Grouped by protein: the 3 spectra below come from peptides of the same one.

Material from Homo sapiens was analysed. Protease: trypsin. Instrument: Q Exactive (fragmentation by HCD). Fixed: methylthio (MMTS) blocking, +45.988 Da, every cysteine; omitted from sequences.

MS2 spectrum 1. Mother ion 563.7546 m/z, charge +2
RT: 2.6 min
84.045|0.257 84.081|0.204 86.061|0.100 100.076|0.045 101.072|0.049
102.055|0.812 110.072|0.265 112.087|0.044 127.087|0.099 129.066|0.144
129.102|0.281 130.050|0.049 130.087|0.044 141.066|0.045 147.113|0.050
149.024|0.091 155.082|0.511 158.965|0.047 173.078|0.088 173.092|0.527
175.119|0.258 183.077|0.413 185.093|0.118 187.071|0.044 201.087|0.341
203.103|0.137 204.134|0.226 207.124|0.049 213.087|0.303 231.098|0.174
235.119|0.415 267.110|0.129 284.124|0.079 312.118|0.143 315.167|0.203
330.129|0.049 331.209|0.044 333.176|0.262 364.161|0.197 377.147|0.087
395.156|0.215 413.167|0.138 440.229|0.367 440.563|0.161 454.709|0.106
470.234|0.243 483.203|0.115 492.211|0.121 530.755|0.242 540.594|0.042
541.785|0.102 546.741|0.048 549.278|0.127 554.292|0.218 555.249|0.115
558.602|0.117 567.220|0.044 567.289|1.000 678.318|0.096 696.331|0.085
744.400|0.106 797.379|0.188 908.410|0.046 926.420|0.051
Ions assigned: y1 (147.113), y2 (204.134), y3 (333.176), y4 (470.234), y5 (567.289), y6 (696.331), y7 (797.379), y8 (926.420), b2 (201.087), b3 (330.129), y1-H2O (129.102), y1-NH3 (130.087), y3-H2O (315.167), y5-H2O (549.278), y6-H2O (678.318), y8-H2O (908.410), y8-H2O++ (454.709), b2-H2O (183.077), b3-H2O (312.118), b4-H2O (413.167), a1 (102.055), a2 (173.092), internal EG (187.071), internal ET-CO (203.103), internal PH-CO (207.124), internal ET-H2O (213.087), internal ET (231.098), internal PH (235.119), internal HE (267.110), internal EPH (364.161), E-H2O immonium (84.045), K-NH3 immonium (84.081), H immonium (110.072)
Ranking:
* EAETEPHEGK - 99%

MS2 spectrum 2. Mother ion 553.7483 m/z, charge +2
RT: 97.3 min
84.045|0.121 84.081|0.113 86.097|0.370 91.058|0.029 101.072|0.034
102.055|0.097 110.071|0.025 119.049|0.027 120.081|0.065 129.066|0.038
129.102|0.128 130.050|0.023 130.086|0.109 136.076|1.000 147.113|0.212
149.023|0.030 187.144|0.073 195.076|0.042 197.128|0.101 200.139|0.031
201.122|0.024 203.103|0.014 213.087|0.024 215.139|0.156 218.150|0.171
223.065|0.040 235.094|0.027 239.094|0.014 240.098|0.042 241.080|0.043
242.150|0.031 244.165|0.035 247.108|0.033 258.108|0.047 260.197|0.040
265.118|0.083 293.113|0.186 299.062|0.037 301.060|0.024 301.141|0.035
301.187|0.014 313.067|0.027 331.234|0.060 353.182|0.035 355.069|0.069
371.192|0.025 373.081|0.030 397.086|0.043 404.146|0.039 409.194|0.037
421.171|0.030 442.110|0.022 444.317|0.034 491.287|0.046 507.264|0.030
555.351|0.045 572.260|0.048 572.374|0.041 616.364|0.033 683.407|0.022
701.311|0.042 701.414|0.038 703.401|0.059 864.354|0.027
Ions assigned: y1 (147.113), y2 (260.197), y3 (409.194), y4 (572.260), y5 (701.311), y6 (864.354), y1-H2O (129.102), y1-NH3 (130.086), a1 (102.055), a2 (215.139), internal YE-CO (265.118), internal YE (293.113), internal YC (313.067), internal EYC (442.110), E-H2O immonium (84.045), K-NH3 immonium (84.081), L/I immonium (86.097), Y immonium (136.076)
Ranking:
* ELYEYCIK - 99%

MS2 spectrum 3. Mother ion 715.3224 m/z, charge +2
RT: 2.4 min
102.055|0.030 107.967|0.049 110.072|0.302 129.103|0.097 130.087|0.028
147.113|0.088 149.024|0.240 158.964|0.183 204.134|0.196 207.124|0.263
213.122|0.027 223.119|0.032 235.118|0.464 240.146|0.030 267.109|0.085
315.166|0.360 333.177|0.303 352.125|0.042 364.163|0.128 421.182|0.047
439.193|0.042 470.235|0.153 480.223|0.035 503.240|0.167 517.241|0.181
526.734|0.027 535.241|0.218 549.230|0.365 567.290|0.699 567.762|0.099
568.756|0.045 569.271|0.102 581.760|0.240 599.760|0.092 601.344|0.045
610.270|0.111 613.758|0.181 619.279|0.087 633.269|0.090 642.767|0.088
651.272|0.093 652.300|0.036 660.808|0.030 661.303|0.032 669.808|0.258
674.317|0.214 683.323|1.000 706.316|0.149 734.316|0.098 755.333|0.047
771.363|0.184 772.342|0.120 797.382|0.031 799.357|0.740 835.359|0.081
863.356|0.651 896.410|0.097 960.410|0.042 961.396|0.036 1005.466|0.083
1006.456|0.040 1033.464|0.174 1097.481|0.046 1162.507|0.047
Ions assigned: y1 (147.113), y2 (204.134), y3 (333.177), y4 (470.235), y5 (567.290), y7 (797.382), b5 (633.269), b6 (734.316), b7 (863.356), b8 (960.410), b9 (1097.481), b9++ (549.230), b10++ (613.758), y1-H2O (129.103), y1-NH3 (130.087), y3-H2O (315.166), b2-CH4SO (240.146), b5-CH4SO (569.271), b7-CH4SO (799.357), b8-CH4SO (896.410), b9-CH4SO (1033.464), b10-CH4SO (1162.507), a7 (835.359), precursor-CH4SO++ (683.323), precursor-H2O++ (706.316), internal EPH (364.163), internal PHEG (421.182), E immonium (102.055), H immonium (110.072)
Ranking:
* M[+15.9949]REAETEPHEGK - 99%

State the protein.
Protein BUD31 homolog (BUD31, P41223).

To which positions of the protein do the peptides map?
MREAETEPHEGK (29-40), EAETEPHEGK (31-40), ELYEYCIK (73-80).

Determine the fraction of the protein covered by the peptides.
20 of 144 amino acid residues (14%).